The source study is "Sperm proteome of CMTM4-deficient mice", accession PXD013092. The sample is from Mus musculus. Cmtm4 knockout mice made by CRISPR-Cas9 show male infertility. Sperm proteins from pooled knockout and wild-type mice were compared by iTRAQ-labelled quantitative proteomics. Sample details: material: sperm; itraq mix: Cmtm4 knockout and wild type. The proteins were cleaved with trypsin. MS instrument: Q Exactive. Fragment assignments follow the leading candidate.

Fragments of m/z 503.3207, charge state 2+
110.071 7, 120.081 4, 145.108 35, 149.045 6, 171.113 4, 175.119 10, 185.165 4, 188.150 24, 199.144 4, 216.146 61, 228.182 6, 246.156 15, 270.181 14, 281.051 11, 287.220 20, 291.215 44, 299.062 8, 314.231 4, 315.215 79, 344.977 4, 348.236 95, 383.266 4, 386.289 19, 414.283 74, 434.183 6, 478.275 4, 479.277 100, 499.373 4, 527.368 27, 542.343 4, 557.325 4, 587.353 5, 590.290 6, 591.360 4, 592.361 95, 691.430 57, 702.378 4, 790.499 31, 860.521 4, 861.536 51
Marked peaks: 291.22 = y1+, 348.24 = y2+, 479.28 = y3+, 592.36 = y4+, 691.43 = y5+, 790.50 = y6+, 216.15 = b1+, 315.22 = b2+, 414.28 = b3+, 527.37 = b4+, 188.15 = a1+, 287.22 = a2+, 386.29 = a3+, 499.37 = a4+, 199.14 = VV internal, 145.11 = cleaved tag
ID: (itraq4)-AVVLMGK(itraq4) - high
Mods: an iTRAQ 4-plex tag on the N-terminus and an iTRAQ 4-plex tag on K7
Calculated mass: 1004.6296 Da
Mass error: -2.7 ppm
Matched intensity: 80%
Bond coverage: 6 of 6
Source protein: Large ribosomal subunit protein uL10 (Rplp0, P14869)
Position in protein: 51-57
Species: Mus musculus
Observed mass: 1004.627 Da
Residues the ladder does not order: none